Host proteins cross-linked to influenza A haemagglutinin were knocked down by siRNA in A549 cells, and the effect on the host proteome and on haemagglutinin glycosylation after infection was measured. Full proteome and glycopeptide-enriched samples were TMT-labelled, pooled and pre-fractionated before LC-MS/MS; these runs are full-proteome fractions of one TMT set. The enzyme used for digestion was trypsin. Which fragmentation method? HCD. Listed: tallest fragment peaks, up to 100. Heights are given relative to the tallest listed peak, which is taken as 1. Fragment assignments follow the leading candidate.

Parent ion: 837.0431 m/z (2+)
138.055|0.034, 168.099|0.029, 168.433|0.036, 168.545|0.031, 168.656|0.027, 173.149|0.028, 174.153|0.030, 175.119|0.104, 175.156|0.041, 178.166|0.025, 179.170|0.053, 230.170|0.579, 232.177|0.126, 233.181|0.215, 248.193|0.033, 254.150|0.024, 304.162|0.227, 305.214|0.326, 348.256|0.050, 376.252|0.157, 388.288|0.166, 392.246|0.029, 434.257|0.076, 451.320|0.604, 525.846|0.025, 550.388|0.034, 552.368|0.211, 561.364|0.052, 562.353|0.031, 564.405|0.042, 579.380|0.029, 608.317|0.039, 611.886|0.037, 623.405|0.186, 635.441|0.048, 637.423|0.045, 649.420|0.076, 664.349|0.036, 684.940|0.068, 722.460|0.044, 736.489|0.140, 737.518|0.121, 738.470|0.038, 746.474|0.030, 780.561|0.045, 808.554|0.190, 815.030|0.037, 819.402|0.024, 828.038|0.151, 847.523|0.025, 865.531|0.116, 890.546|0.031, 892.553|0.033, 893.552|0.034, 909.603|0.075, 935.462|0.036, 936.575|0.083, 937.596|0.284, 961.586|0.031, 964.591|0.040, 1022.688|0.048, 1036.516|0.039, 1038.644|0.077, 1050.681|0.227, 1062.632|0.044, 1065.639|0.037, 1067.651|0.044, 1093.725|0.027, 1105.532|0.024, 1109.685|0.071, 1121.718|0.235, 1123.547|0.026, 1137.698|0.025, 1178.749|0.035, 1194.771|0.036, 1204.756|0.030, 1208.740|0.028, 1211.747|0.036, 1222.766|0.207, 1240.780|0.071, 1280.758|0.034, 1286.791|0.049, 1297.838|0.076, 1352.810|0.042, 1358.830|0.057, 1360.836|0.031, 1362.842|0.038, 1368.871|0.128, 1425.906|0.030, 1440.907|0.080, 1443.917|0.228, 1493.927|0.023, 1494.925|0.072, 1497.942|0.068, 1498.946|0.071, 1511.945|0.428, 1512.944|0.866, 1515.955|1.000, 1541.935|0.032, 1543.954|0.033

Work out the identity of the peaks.
m/z 305.21: whole tag
m/z 348.26: a1
m/z 376.25: b1
m/z 451.32: y1
m/z 525.85: b4^2
m/z 552.37: y2
m/z 561.36: b5^2
m/z 611.89: b6^2
m/z 623.41: y3
m/z 649.42: y6^2
m/z 736.49: y4
m/z 746.47: int. K[+304.2071]ELA
m/z 780.56: a2
m/z 808.55: b2
m/z 828.04: prec-18^2
m/z 847.52: y5-18
m/z 865.53: y5
m/z 909.60: a3
m/z 937.60: b3
m/z 1022.69: a4
m/z 1050.68: b4
m/z 1093.73: a5
m/z 1121.72: b5
m/z 1194.77: a6
m/z 1204.76: b6-18
m/z 1222.77: b6
m/z 1297.84: y6

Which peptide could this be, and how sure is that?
{"[+304.2071]-AK[+304.2071]ELATK[+304.2071]": "very high"}
Probably mixed in: [+304.2071]-ETEGDVTSVK[+304.2071] (2+, m/z 836.97): y2 550.39, y3 637.42, b3 664.35, y4 738.47, b6 935.46, b7 1036.52, b8 1123.55